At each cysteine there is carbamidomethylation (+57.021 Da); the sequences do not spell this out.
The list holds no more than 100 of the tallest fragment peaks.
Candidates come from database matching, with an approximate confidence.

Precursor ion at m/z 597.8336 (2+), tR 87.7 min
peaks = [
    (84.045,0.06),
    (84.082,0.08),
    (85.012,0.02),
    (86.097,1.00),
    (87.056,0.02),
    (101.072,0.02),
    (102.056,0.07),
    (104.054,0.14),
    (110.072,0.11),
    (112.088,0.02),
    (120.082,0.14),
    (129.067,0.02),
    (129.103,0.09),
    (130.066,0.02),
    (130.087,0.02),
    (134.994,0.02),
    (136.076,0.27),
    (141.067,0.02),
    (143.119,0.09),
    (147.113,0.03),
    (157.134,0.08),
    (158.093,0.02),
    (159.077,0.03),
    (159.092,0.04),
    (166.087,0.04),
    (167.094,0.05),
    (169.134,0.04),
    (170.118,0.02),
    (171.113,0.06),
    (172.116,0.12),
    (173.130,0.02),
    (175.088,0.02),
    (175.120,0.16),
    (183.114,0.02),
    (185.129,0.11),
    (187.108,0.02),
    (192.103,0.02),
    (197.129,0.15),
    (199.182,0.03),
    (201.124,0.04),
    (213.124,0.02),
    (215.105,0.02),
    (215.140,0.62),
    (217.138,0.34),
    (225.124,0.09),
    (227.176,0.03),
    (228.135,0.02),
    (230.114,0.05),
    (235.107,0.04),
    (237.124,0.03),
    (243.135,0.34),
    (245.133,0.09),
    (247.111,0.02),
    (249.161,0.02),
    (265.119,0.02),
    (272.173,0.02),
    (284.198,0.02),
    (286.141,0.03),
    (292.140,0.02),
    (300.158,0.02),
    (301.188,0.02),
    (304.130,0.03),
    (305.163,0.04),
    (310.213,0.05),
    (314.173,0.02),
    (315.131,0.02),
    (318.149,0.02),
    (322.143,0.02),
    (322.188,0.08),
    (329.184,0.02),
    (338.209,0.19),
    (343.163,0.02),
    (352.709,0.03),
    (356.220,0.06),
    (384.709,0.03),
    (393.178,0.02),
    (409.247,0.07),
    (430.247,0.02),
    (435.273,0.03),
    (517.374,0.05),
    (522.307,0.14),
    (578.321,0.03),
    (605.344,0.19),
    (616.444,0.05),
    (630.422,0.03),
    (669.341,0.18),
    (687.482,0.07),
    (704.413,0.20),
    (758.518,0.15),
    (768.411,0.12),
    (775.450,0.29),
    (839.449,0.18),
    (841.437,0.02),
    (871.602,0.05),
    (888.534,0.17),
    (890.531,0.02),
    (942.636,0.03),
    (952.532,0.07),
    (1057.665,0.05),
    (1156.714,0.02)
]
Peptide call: ELLAVM[Oxidation]SLFR
Confidence: firm
Close rivals: none found
Mods: oxidation on M6; Calculated monoisotopic mass: 1193.6478 Da; Explained intensity: 65%; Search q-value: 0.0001; Protein: Nitrite oxidoreductase subunit B (narH, Q1PZD5); Neutral mass: 1193.653 Da
Annotation: 84.05 imm E-H2O, 86.10 imm L/I, 102.06 a1+, 104.05 imm M, 112.09 imm R-NH3, 120.08 imm F, 143.12 int AV-CO, 157.13 int LA-CO, 158.09 y1-NH3+, 171.11 int AV, 173.13 int SL-CO, 175.12 y1+, 183.11 int SL-H2O, 185.13 int LA, 199.18 int LL-CO, 201.12 int SL, 215.14 a2+, 225.12 b2-H2O+, 227.18 int LL, 243.14 b2+, 247.11 int VM[Oxidation], 284.20 int LAV, 305.16 y2-NH3+, 318.15 int AVM[Oxidation], 322.19 y2+, 338.21 b3-H2O+, 352.71 y6-CH4SO++, 356.22 b3+, 384.71 y6++, 409.25 b4-H2O+, 435.27 y3+, 522.31 y4+, 605.34 y5-CH4SO+, 669.34 y5+, 704.41 y6-CH4SO+, 768.41 y6+, 775.45 y7-CH4SO+, 839.45 y7+, 888.53 y8-CH4SO+, 952.53 y8+

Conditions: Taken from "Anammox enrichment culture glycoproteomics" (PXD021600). Species listed for the study: Candidatus Kuenenia stuttgartensis and Candidatus Brocadia sapporoensis. The sample: material: enrichment culture biomass. The proteins had been digested by trypsin. Instrument used: Q Exactive. Fragmentation used: HCD.